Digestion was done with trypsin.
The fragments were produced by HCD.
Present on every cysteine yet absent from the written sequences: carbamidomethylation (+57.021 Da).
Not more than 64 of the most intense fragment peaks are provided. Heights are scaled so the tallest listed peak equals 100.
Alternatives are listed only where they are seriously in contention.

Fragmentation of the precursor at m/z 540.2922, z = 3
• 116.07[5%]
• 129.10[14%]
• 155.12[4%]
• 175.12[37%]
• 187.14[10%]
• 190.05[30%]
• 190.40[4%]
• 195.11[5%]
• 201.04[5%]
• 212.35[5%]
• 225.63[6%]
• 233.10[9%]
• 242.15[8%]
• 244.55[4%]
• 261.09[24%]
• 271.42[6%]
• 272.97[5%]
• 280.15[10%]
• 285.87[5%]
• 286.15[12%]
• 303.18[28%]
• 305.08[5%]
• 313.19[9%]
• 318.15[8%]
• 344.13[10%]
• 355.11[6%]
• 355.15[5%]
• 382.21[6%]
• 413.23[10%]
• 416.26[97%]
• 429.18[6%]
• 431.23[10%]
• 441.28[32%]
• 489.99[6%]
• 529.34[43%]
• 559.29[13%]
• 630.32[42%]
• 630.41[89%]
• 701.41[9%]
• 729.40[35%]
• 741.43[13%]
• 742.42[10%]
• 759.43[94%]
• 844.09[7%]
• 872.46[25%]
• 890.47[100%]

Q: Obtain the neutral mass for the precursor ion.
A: The value is 1617.855 Da, the product of (m/z − 1.00728) and 3.

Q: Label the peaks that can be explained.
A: {"y(1)": 175.12, "b(1)": 190.05, "internal ME-CO": 233.10, "internal LQ": 242.15, "internal ME": 261.09, "b(4)++": 280.15, "y(2)-NH3": 286.15, "y(2)": 303.18, "internal LQA": 313.19, "b(2)": 318.15, "b(3)-H2O": 413.23, "y(3)": 416.26, "b(3)": 431.23, "internal KLQA": 441.28, "y(4)": 529.34, "b(4)": 559.29, "b(6)": 729.40, "y(6)-H2O": 741.43, "y(6)": 759.43, "y(7)-H2O": 872.46, "y(7)": 890.47}

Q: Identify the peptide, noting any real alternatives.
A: (+42.01)-M(+15.99)KLQAVMETLLQR
How sure: 99%
Other candidates: none close

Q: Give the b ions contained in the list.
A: b1, b2, b3, b4 and b6.

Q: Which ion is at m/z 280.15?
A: The peak at m/z 280.15 belongs to b(4)++, i.e. the first 4 residues (MKLQ), charge 2+.

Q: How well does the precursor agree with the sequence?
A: The theoretical m/z is 540.2934, which gives an error of -2.1 ppm.

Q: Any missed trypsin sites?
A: The peptide has 1, after K2.